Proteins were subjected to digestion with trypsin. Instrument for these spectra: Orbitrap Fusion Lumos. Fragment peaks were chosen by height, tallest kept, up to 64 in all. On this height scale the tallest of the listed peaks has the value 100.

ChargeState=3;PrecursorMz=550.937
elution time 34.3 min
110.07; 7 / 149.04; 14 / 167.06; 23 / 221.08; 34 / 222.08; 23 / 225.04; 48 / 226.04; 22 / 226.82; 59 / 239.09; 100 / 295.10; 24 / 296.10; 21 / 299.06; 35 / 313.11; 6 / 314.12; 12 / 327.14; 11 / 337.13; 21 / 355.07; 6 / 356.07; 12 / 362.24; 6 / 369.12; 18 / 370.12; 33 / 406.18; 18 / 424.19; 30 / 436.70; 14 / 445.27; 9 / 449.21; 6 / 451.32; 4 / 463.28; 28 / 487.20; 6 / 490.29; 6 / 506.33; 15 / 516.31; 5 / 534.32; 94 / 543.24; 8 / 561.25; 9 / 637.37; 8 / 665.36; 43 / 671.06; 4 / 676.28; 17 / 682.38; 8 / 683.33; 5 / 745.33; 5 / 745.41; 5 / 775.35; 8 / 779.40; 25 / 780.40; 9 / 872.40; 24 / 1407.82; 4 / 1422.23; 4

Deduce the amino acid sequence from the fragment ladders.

The precursor is at m/z 550.937, its charge is 3+, and its neutral mass is 1649.789 Da.

y ions read from the C-terminal end; the starting point is water plus a proton (19.018):
y? 327.14: +308.12 = a gap, left open
y? 424.19: +97.05 = P
y? 561.25: +137.06 = H
y? 676.28: +115.03 = D
y? 775.35: +99.07 = V
y? 872.40: +97.05 = P
Subtract the last y ion from the whole peptide (MH+): 778.40 = a gap, left open

b ions: N-terminus first, starting mass one proton (1.007):
b1 362.24: +361.23 = G with the terminal +304.21
b2 463.28: +101.04 = T
b3 534.32: +71.04 = A
b4 665.36: +131.04 = M
b5 779.40: +114.04 = N

Result: (+304.21)-GTAMNPVDHP(308.12 Da), incomplete where a mass is shown.

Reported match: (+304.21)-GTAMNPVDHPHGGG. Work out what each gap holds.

HGGG weighs 308.123, for the gap of 308.12.
The whole peptide comes to 1649.790 Da, against 1649.789 measured.

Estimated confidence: firm
Ion assignments: 110.07 is immonium H; 327.14 is y4; 362.24 is b1; 424.19 is y5; 436.70 is y9^2+; 445.27 is b2-H2O; 449.21 is internal PVDH; 463.28 is b2; 487.20 is internal DHPH; 506.33 is a3; 516.31 is b3-H2O; 534.32 is b3; 561.25 is y6; 637.37 is a4; 665.36 is b4; 676.28 is y7; 683.33 is internal PVDHPH; 775.35 is y8; 779.40 is b5; 872.40 is y9